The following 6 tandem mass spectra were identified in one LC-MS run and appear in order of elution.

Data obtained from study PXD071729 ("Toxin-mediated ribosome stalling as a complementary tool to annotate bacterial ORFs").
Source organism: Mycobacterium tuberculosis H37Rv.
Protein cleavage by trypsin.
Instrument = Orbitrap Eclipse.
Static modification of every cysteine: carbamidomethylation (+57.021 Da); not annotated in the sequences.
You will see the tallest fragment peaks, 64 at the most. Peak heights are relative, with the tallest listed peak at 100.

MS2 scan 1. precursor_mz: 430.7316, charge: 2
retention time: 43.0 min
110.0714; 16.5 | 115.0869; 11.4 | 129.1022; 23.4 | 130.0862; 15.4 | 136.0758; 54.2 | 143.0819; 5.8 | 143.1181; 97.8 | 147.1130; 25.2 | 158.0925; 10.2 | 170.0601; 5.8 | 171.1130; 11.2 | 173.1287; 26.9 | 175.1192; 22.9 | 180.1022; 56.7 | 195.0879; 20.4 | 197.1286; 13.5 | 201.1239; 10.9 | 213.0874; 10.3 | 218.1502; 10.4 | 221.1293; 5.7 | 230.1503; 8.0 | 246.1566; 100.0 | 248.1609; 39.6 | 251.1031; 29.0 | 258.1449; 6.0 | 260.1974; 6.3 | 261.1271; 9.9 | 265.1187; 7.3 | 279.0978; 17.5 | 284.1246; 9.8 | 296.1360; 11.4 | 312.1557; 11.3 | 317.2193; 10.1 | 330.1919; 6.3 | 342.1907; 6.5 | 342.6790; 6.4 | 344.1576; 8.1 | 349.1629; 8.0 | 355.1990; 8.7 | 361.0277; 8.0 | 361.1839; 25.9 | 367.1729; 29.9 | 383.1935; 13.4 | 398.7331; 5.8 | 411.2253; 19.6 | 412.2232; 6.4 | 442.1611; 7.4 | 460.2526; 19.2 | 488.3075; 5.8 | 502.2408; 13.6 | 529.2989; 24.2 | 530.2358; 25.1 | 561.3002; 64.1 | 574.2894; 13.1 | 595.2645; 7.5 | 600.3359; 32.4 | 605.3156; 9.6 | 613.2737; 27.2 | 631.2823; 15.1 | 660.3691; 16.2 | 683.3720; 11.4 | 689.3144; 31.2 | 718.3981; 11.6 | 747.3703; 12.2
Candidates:
* LM(ox)APDVAK | 90%
Share of listed intensity explained: 17% | Protein's organism: Mycobacterium tuberculosis | Neutral mass: 859.449 Da
Peak assignments:
110.0714; 16.5 (unassigned) | 115.0869; 11.4 (unassigned) | 129.1022; 23.4 (y1-H2O) | 130.0862; 15.4 (y1-NH3) | 136.0758; 54.2 (unassigned) | 143.0819; 5.8 (unassigned) | 143.1181; 97.8 (unassigned) | 147.1130; 25.2 (y1) | 158.0925; 10.2 (unassigned) | 170.0601; 5.8 (unassigned) | 171.1130; 11.2 (unassigned) | 173.1287; 26.9 (unassigned) | 175.1192; 22.9 (unassigned) | 180.1022; 56.7 (unassigned) | 195.0879; 20.4 (unassigned) | 197.1286; 13.5 (b2-CH4SO) | 201.1239; 10.9 (y2-NH3) | 213.0874; 10.3 (unassigned) | 218.1502; 10.4 (y2) | 221.1293; 5.7 (unassigned) | 230.1503; 8.0 (unassigned) | 246.1566; 100.0 (unassigned) | 248.1609; 39.6 (unassigned) | 251.1031; 29.0 (unassigned) | 258.1449; 6.0 (unassigned) | 260.1974; 6.3 (unassigned) | 261.1271; 9.9 (b2) | 265.1187; 7.3 (unassigned) | 279.0978; 17.5 (unassigned) | 284.1246; 9.8 (unassigned) | 296.1360; 11.4 (unassigned) | 312.1557; 11.3 (unassigned) | 317.2193; 10.1 (y3) | 330.1919; 6.3 (unassigned) | 342.1907; 6.5 (unassigned) | 342.6790; 6.4 (unassigned) | 344.1576; 8.1 (unassigned) | 349.1629; 8.0 (unassigned) | 355.1990; 8.7 (unassigned) | 361.0277; 8.0 (unassigned) | 361.1839; 25.9 (unassigned) | 367.1729; 29.9 (unassigned) | 383.1935; 13.4 (unassigned) | 398.7331; 5.8 (parent-CH4SO++) | 411.2253; 19.6 (unassigned) | 412.2232; 6.4 (unassigned) | 442.1611; 7.4 (unassigned) | 460.2526; 19.2 (unassigned) | 488.3075; 5.8 (unassigned) | 502.2408; 13.6 (unassigned) | 529.2989; 24.2 (y5) | 530.2358; 25.1 (unassigned) | 561.3002; 64.1 (unassigned) | 574.2894; 13.1 (unassigned) | 595.2645; 7.5 (unassigned) | 600.3359; 32.4 (y6) | 605.3156; 9.6 (unassigned) | 613.2737; 27.2 (unassigned) | 631.2823; 15.1 (unassigned) | 660.3691; 16.2 (unassigned) | 683.3720; 11.4 (y7-CH4SO) | 689.3144; 31.2 (unassigned) | 718.3981; 11.6 (unassigned) | 747.3703; 12.2 (y7)
Apparently also in the isolation window: HGTAYTVTVDAR (3+, m/z 430.89): y1 175.1192, b2 195.0879, y2 246.1566, b3 296.1360, y3 361.1839, b4 367.1729, y4 460.2526, b5 530.2358, y5 561.3002, b6 631.2823, y6 660.3691

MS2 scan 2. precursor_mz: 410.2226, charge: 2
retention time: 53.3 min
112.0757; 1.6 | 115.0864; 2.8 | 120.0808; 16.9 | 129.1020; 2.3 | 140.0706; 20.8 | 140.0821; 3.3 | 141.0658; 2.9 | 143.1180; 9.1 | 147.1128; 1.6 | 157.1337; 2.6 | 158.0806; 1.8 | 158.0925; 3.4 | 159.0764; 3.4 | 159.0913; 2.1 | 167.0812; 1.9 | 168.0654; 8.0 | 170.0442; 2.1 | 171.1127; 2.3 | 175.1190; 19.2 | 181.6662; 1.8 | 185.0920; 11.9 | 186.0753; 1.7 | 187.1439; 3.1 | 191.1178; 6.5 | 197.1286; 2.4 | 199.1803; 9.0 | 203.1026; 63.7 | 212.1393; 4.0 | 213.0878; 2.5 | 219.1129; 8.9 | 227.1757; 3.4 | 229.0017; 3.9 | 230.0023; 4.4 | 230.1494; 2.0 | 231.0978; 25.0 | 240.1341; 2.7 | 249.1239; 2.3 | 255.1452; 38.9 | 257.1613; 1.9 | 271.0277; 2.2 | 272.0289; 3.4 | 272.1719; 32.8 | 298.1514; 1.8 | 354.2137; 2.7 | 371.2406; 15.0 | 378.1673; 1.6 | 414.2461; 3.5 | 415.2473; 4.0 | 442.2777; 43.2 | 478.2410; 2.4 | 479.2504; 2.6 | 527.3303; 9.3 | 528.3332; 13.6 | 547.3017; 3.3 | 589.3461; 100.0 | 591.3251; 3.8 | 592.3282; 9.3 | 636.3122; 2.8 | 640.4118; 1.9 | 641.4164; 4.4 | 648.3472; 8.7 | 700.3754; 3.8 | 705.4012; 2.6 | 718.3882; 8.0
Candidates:
* TEFAVPR | 99%
Share of listed intensity explained: 68% | Protein's organism: Mycobacterium tuberculosis | Neutral mass: 818.431 Da
Peak assignments:
112.0757; 1.6 (unassigned) | 115.0864; 2.8 (unassigned) | 120.0808; 16.9 (Imm-F) | 129.1020; 2.3 (unassigned) | 140.0706; 20.8 (unassigned) | 140.0821; 3.3 (unassigned) | 141.0658; 2.9 (unassigned) | 143.1180; 9.1 (int. AV-CO) | 147.1128; 1.6 (unassigned) | 157.1337; 2.6 (unassigned) | 158.0806; 1.8 (unassigned) | 158.0925; 3.4 (y1-NH3) | 159.0764; 3.4 (unassigned) | 159.0913; 2.1 (unassigned) | 167.0812; 1.9 (unassigned) | 168.0654; 8.0 (unassigned) | 170.0442; 2.1 (unassigned) | 171.1127; 2.3 (int. AV) | 175.1190; 19.2 (y1) | 181.6662; 1.8 (unassigned) | 185.0920; 11.9 (unassigned) | 186.0753; 1.7 (unassigned) | 187.1439; 3.1 (unassigned) | 191.1178; 6.5 (int. FA-CO) | 197.1286; 2.4 (int. VP) | 199.1803; 9.0 (unassigned) | 203.1026; 63.7 (a2) | 212.1393; 4.0 (unassigned) | 213.0878; 2.5 (b2-H2O) | 219.1129; 8.9 (int. FA) | 227.1757; 3.4 (unassigned) | 229.0017; 3.9 (unassigned) | 230.0023; 4.4 (unassigned) | 230.1494; 2.0 (unassigned) | 231.0978; 25.0 (b2) | 240.1341; 2.7 (unassigned) | 249.1239; 2.3 (unassigned) | 255.1452; 38.9 (y2-NH3) | 257.1613; 1.9 (unassigned) | 271.0277; 2.2 (unassigned) | 272.0289; 3.4 (unassigned) | 272.1719; 32.8 (y2) | 298.1514; 1.8 (unassigned) | 354.2137; 2.7 (y3-NH3) | 371.2406; 15.0 (y3) | 378.1673; 1.6 (b3) | 414.2461; 3.5 (unassigned) | 415.2473; 4.0 (unassigned) | 442.2777; 43.2 (y4) | 478.2410; 2.4 (unassigned) | 479.2504; 2.6 (unassigned) | 527.3303; 9.3 (unassigned) | 528.3332; 13.6 (unassigned) | 547.3017; 3.3 (unassigned) | 589.3461; 100.0 (y5) | 591.3251; 3.8 (unassigned) | 592.3282; 9.3 (unassigned) | 636.3122; 2.8 (unassigned) | 640.4118; 1.9 (unassigned) | 641.4164; 4.4 (unassigned) | 648.3472; 8.7 (unassigned) | 700.3754; 3.8 (y6-H2O) | 705.4012; 2.6 (unassigned) | 718.3882; 8.0 (y6)

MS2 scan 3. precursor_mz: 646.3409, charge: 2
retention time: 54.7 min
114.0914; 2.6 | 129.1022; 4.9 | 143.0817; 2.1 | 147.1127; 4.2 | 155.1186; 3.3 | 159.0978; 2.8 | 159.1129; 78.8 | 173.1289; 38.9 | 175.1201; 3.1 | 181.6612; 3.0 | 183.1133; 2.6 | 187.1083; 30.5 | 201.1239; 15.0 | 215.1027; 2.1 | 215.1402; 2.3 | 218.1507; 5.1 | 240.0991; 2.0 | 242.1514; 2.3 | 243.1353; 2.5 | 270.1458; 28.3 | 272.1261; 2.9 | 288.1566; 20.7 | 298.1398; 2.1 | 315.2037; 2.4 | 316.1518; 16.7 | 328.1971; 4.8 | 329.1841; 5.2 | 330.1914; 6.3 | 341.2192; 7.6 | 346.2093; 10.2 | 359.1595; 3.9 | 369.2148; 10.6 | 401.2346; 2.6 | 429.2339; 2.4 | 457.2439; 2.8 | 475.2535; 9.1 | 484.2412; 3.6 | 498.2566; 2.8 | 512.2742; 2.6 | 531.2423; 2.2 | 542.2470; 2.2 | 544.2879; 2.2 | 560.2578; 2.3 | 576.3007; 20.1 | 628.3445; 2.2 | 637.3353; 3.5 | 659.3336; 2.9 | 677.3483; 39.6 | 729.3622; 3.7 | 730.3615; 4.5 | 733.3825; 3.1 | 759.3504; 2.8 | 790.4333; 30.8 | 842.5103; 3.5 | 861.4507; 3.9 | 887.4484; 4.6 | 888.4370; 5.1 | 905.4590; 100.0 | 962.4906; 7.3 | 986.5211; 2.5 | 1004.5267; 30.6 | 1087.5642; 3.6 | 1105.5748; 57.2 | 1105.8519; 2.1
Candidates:
* SVTVDLTTEQAK | 99%
Share of listed intensity explained: 81% | Protein's organism: Mycobacterium tuberculosis | Neutral mass: 1290.667 Da
Peak assignments:
114.0914; 2.6 (unassigned) | 129.1022; 4.9 (y1-H2O) | 143.0817; 2.1 (unassigned) | 147.1127; 4.2 (y1) | 155.1186; 3.3 (unassigned) | 159.0978; 2.8 (unassigned) | 159.1129; 78.8 (a2) | 173.1289; 38.9 (unassigned) | 175.1201; 3.1 (unassigned) | 181.6612; 3.0 (unassigned) | 183.1133; 2.6 (unassigned) | 187.1083; 30.5 (b2) | 201.1239; 15.0 (y2-NH3) | 215.1027; 2.1 (int. VD) | 215.1402; 2.3 (int. LT) | 218.1507; 5.1 (y2) | 240.0991; 2.0 (unassigned) | 242.1514; 2.3 (unassigned) | 243.1353; 2.5 (unassigned) | 270.1458; 28.3 (b3-H2O) | 272.1261; 2.9 (unassigned) | 288.1566; 20.7 (b3) | 298.1398; 2.1 (int. TVD-H2O) | 315.2037; 2.4 (unassigned) | 316.1518; 16.7 (int. TVD) | 328.1971; 4.8 (y3-H2O) | 329.1841; 5.2 (y3-NH3) | 330.1914; 6.3 (unassigned) | 341.2192; 7.6 (unassigned) | 346.2093; 10.2 (y3) | 359.1595; 3.9 (int. TEQ) | 369.2148; 10.6 (b4-H2O) | 401.2346; 2.6 (unassigned) | 429.2339; 2.4 (int. TVDL) | 457.2439; 2.8 (y4-H2O) | 475.2535; 9.1 (y4) | 484.2412; 3.6 (b5-H2O) | 498.2566; 2.8 (unassigned) | 512.2742; 2.6 (unassigned) | 531.2423; 2.2 (unassigned) | 542.2470; 2.2 (unassigned) | 544.2879; 2.2 (y10-H2O++) | 560.2578; 2.3 (unassigned) | 576.3007; 20.1 (y5) | 628.3445; 2.2 (unassigned) | 637.3353; 3.5 (parent-H2O++) | 659.3336; 2.9 (y6-H2O) | 677.3483; 39.6 (y6) | 729.3622; 3.7 (unassigned) | 730.3615; 4.5 (unassigned) | 733.3825; 3.1 (unassigned) | 759.3504; 2.8 (unassigned) | 790.4333; 30.8 (y7) | 842.5103; 3.5 (unassigned) | 861.4507; 3.9 (unassigned) | 887.4484; 4.6 (y8-H2O) | 888.4370; 5.1 (y8-NH3) | 905.4590; 100.0 (y8) | 962.4906; 7.3 (unassigned) | 986.5211; 2.5 (y9-H2O) | 1004.5267; 30.6 (y9) | 1087.5642; 3.6 (y10-H2O) | 1105.5748; 57.2 (y10) | 1105.8519; 2.1 (unassigned)

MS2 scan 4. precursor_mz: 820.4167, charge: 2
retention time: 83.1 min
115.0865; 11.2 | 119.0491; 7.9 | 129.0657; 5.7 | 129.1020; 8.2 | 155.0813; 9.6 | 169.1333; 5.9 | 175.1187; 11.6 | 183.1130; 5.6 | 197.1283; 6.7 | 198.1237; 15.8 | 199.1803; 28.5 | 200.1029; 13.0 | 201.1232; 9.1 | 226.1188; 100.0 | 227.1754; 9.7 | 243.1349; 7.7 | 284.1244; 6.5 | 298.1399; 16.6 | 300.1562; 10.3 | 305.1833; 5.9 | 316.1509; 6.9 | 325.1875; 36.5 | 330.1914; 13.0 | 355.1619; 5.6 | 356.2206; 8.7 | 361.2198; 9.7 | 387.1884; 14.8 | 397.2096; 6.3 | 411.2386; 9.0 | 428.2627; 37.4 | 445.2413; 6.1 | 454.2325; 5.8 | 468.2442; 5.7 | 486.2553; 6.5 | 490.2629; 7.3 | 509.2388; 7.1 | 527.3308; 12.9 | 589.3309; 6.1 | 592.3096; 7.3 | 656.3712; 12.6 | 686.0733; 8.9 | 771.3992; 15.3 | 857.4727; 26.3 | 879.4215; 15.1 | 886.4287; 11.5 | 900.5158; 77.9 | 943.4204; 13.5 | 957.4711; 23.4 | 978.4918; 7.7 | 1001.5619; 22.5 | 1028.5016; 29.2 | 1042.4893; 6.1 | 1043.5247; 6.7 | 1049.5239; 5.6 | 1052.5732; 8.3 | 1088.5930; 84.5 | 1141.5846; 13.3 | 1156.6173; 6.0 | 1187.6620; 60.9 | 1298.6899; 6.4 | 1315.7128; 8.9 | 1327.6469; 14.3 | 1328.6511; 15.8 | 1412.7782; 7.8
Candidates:
* GAALGELAADDEVPVGR | 99%
Share of listed intensity explained: 23% | Protein's organism: Mycobacterium tuberculosis | Neutral mass: 1638.819 Da
Peak assignments:
115.0865; 11.2 (unassigned) | 119.0491; 7.9 (unassigned) | 129.0657; 5.7 (b2) | 129.1020; 8.2 (unassigned) | 155.0813; 9.6 (unassigned) | 169.1333; 5.9 (unassigned) | 175.1187; 11.6 (y1) | 183.1130; 5.6 (unassigned) | 197.1283; 6.7 (unassigned) | 198.1237; 15.8 (unassigned) | 199.1803; 28.5 (unassigned) | 200.1029; 13.0 (b3) | 201.1232; 9.1 (unassigned) | 226.1188; 100.0 (unassigned) | 227.1754; 9.7 (unassigned) | 243.1349; 7.7 (unassigned) | 284.1244; 6.5 (unassigned) | 298.1399; 16.6 (unassigned) | 300.1562; 10.3 (int. LGE) | 305.1833; 5.9 (unassigned) | 316.1509; 6.9 (unassigned) | 325.1875; 36.5 (unassigned) | 330.1914; 13.0 (unassigned) | 355.1619; 5.6 (unassigned) | 356.2206; 8.7 (unassigned) | 361.2198; 9.7 (unassigned) | 387.1884; 14.8 (unassigned) | 397.2096; 6.3 (unassigned) | 411.2386; 9.0 (y4-NH3) | 428.2627; 37.4 (y4) | 445.2413; 6.1 (unassigned) | 454.2325; 5.8 (unassigned) | 468.2442; 5.7 (unassigned) | 486.2553; 6.5 (unassigned) | 490.2629; 7.3 (unassigned) | 509.2388; 7.1 (unassigned) | 527.3308; 12.9 (y5) | 589.3309; 6.1 (unassigned) | 592.3096; 7.3 (unassigned) | 656.3712; 12.6 (y6) | 686.0733; 8.9 (unassigned) | 771.3992; 15.3 (y7) | 857.4727; 26.3 (unassigned) | 879.4215; 15.1 (unassigned) | 886.4287; 11.5 (y8) | 900.5158; 77.9 (unassigned) | 943.4204; 13.5 (unassigned) | 957.4711; 23.4 (y9) | 978.4918; 7.7 (unassigned) | 1001.5619; 22.5 (unassigned) | 1028.5016; 29.2 (y10) | 1042.4893; 6.1 (unassigned) | 1043.5247; 6.7 (unassigned) | 1049.5239; 5.6 (unassigned) | 1052.5732; 8.3 (unassigned) | 1088.5930; 84.5 (unassigned) | 1141.5846; 13.3 (y11) | 1156.6173; 6.0 (unassigned) | 1187.6620; 60.9 (unassigned) | 1298.6899; 6.4 (unassigned) | 1315.7128; 8.9 (unassigned) | 1327.6469; 14.3 (y13) | 1328.6511; 15.8 (y13 13C) | 1412.7782; 7.8 (unassigned)
Apparently also in the isolation window: LIEATAVSAEFGM(ox)TGK (2+, m/z 820.92): b2 227.1754, y3 305.1833, b3 356.2206, y5 509.2388, y9 943.4204, y10 1042.4893

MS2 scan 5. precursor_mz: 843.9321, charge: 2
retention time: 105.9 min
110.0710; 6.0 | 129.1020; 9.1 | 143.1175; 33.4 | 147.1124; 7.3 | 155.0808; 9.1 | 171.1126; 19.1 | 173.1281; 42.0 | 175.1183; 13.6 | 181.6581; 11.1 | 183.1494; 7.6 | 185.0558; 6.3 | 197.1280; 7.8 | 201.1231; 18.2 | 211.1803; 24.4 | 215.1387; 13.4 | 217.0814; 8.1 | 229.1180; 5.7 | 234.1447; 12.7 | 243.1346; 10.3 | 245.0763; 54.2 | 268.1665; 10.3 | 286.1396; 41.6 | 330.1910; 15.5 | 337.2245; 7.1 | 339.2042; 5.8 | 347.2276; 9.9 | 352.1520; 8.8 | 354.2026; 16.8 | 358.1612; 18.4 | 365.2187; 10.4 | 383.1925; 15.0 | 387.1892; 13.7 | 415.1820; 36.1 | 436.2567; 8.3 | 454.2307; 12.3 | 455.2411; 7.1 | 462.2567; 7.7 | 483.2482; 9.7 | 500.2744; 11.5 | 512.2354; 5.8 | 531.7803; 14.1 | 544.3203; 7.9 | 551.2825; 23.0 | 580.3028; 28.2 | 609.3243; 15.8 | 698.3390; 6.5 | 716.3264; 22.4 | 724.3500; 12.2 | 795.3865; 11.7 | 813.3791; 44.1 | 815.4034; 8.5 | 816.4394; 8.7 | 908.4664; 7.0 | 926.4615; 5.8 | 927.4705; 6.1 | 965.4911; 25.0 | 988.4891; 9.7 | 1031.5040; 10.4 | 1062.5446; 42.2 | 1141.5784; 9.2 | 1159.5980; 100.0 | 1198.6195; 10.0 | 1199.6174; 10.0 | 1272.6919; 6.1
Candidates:
* GLDELPPGLADFDLSK | 99%
Share of listed intensity explained: 70% | Protein's organism: Mycobacterium tuberculosis | Neutral mass: 1685.850 Da
Peak assignments:
110.0710; 6.0 (unassigned) | 129.1020; 9.1 (y1-H2O) | 143.1175; 33.4 (a2) | 147.1124; 7.3 (y1) | 155.0808; 9.1 (int. PG) | 171.1126; 19.1 (b2) | 173.1281; 42.0 (int. LS-CO) | 175.1183; 13.6 (unassigned) | 181.6581; 11.1 (unassigned) | 183.1494; 7.6 (unassigned) | 185.0558; 6.3 (unassigned) | 197.1280; 7.8 (unassigned) | 201.1231; 18.2 (int. LS) | 211.1803; 24.4 (unassigned) | 215.1387; 13.4 (int. EL-CO) | 217.0814; 8.1 (int. DE-CO) | 229.1180; 5.7 (int. LD) | 234.1447; 12.7 (y2) | 243.1346; 10.3 (int. EL) | 245.0763; 54.2 (int. DE) | 268.1665; 10.3 (int. PGL) | 286.1396; 41.6 (b3) | 330.1910; 15.5 (unassigned) | 337.2245; 7.1 (unassigned) | 339.2042; 5.8 (int. PGLA) | 347.2276; 9.9 (y3) | 352.1520; 8.8 (unassigned) | 354.2026; 16.8 (unassigned) | 358.1612; 18.4 (int. LDE) | 365.2187; 10.4 (int. LPPG) | 383.1925; 15.0 (unassigned) | 387.1892; 13.7 (a4) | 415.1820; 36.1 (b4) | 436.2567; 8.3 (int. PPGLA) | 454.2307; 12.3 (int. PGLAD) | 455.2411; 7.1 (unassigned) | 462.2567; 7.7 (y4) | 483.2482; 9.7 (y9++) | 500.2744; 11.5 (unassigned) | 512.2354; 5.8 (unassigned) | 531.7803; 14.1 (y10++) | 544.3203; 7.9 (unassigned) | 551.2825; 23.0 (int. PPGLAD) | 580.3028; 28.2 (y11++) | 609.3243; 15.8 (y5) | 698.3390; 6.5 (unassigned) | 716.3264; 22.4 (unassigned) | 724.3500; 12.2 (y6) | 795.3865; 11.7 (y7) | 813.3791; 44.1 (unassigned) | 815.4034; 8.5 (unassigned) | 816.4394; 8.7 (unassigned) | 908.4664; 7.0 (y8) | 926.4615; 5.8 (unassigned) | 927.4705; 6.1 (unassigned) | 965.4911; 25.0 (y9) | 988.4891; 9.7 (unassigned) | 1031.5040; 10.4 (unassigned) | 1062.5446; 42.2 (y10) | 1141.5784; 9.2 (y11-H2O) | 1159.5980; 100.0 (y11) | 1198.6195; 10.0 (unassigned) | 1199.6174; 10.0 (unassigned) | 1272.6919; 6.1 (y12)

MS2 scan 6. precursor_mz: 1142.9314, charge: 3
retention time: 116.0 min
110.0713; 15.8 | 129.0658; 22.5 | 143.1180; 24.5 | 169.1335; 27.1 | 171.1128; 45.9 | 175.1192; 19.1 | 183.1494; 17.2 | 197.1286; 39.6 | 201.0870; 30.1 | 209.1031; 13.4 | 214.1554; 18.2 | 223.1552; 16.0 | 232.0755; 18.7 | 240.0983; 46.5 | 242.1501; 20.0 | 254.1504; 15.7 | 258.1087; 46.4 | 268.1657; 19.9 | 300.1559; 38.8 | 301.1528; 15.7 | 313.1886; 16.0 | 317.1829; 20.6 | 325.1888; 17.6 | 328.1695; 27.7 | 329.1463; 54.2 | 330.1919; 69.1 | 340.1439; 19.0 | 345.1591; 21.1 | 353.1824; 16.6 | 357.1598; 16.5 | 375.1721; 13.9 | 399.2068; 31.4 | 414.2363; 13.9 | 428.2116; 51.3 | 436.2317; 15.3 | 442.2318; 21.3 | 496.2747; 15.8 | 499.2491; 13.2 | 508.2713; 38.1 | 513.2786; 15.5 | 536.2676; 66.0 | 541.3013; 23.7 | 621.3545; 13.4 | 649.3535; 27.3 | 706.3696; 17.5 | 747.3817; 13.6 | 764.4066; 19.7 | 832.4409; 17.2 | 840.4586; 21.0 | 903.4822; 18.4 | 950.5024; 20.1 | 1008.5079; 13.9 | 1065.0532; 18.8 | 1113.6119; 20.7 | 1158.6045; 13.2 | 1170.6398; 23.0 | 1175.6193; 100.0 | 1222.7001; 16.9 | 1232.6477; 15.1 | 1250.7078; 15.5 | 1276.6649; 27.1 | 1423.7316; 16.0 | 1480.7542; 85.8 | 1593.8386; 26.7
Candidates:
* VAEQIACLTAAGIPVMAHIGFTPQSVNTLGGFR | 90%
Share of listed intensity explained: 56% | Protein's organism: Mycobacterium tuberculosis | Neutral mass: 3425.772 Da
Peak assignments:
110.0713; 15.8 (Imm-H) | 129.0658; 22.5 (unassigned) | 143.1180; 24.5 (a2) | 169.1335; 27.1 (unassigned) | 171.1128; 45.9 (b2) | 175.1192; 19.1 (y1) | 183.1494; 17.2 (unassigned) | 197.1286; 39.6 (unassigned) | 201.0870; 30.1 (unassigned) | 209.1031; 13.4 (unassigned) | 214.1554; 18.2 (unassigned) | 223.1552; 16.0 (unassigned) | 232.0755; 18.7 (unassigned) | 240.0983; 46.5 (unassigned) | 242.1501; 20.0 (int. AGI) | 254.1504; 15.7 (unassigned) | 258.1087; 46.4 (unassigned) | 268.1657; 19.9 (int. GIP) | 300.1559; 38.8 (b3) | 301.1528; 15.7 (int. SVN) | 313.1886; 16.0 (int. QIA) | 317.1829; 20.6 (unassigned) | 325.1888; 17.6 (unassigned) | 328.1695; 27.7 (int. PVM) | 329.1463; 54.2 (int. AEQ) | 330.1919; 69.1 (unassigned) | 340.1439; 19.0 (int. MAH) | 345.1591; 21.1 (int. IAC) | 353.1824; 16.6 (unassigned) | 357.1598; 16.5 (int. CLT-H2O) | 375.1721; 13.9 (int. CLT) | 399.2068; 31.4 (int. PVMA) | 414.2363; 13.9 (unassigned) | 428.2116; 51.3 (b4) | 436.2317; 15.3 (y4) | 442.2318; 21.3 (int. AEQI) | 496.2747; 15.8 (unassigned) | 499.2491; 13.2 (unassigned) | 508.2713; 38.1 (unassigned) | 513.2786; 15.5 (unassigned) | 536.2676; 66.0 (int. PVMAH) | 541.3013; 23.7 (b5) | 621.3545; 13.4 (unassigned) | 649.3535; 27.3 (int. PVMAHI) | 706.3696; 17.5 (unassigned) | 747.3817; 13.6 (y7-NH3) | 764.4066; 19.7 (y7) | 832.4409; 17.2 (unassigned) | 840.4586; 21.0 (unassigned) | 903.4822; 18.4 (unassigned) | 950.5024; 20.1 (y9) | 1008.5079; 13.9 (unassigned) | 1065.0532; 18.8 (y20++) | 1113.6119; 20.7 (unassigned) | 1158.6045; 13.2 (unassigned) | 1170.6398; 23.0 (unassigned) | 1175.6193; 100.0 (y11) | 1222.7001; 16.9 (unassigned) | 1232.6477; 15.1 (unassigned) | 1250.7078; 15.5 (unassigned) | 1276.6649; 27.1 (y12) | 1423.7316; 16.0 (y13) | 1480.7542; 85.8 (y14) | 1593.8386; 26.7 (y15)